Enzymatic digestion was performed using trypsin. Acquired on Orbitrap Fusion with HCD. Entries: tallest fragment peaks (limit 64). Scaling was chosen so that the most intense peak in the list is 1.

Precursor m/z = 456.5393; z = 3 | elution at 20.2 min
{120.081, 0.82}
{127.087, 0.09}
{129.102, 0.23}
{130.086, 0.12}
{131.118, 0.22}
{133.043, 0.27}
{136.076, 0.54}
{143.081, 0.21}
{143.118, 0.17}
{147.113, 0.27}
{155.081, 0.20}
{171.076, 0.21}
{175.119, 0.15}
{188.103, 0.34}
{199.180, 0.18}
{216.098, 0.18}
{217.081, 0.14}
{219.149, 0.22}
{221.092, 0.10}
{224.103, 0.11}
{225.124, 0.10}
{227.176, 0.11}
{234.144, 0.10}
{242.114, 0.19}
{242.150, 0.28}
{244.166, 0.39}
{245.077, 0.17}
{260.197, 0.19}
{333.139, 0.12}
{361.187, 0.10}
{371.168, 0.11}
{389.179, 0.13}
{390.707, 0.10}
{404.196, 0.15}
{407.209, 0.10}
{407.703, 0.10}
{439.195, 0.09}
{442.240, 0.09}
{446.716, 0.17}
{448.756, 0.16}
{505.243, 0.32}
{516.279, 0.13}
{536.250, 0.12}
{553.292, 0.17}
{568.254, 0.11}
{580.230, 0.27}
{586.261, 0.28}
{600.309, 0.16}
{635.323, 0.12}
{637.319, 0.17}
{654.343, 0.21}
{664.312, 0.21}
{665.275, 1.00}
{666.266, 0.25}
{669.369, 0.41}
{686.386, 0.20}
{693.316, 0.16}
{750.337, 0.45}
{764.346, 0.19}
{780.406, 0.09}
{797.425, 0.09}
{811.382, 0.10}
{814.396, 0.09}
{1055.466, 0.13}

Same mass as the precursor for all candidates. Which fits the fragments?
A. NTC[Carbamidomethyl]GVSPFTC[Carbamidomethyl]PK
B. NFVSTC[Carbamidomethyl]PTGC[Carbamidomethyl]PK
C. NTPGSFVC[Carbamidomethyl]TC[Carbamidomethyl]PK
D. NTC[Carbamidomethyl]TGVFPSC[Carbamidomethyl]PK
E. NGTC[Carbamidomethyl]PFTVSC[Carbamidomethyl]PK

Option C: NTPGSFVC[Carbamidomethyl]TC[Carbamidomethyl]PK.

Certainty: 0.99
Assigned peaks: 665.275 is y5, 120.081 is immonium F, 244.166 is y2, 188.103 is a2, 505.243 is y4, 586.261 is b6-H2O, 133.043 is immonium C(cam), 147.113 is y1, 129.102 is y1-H2O, 764.346 is y6, 242.114 is internal-PGS, 216.098 is b2, 404.196 is y3, 389.179 is internal-PGSF, 1055.466 is y9, 333.139 is y5++, 130.086 is y1-NH3, 224.103 is internal-PGS-H2O, 568.254 is y10-NH3++, 439.195 is b5-H2O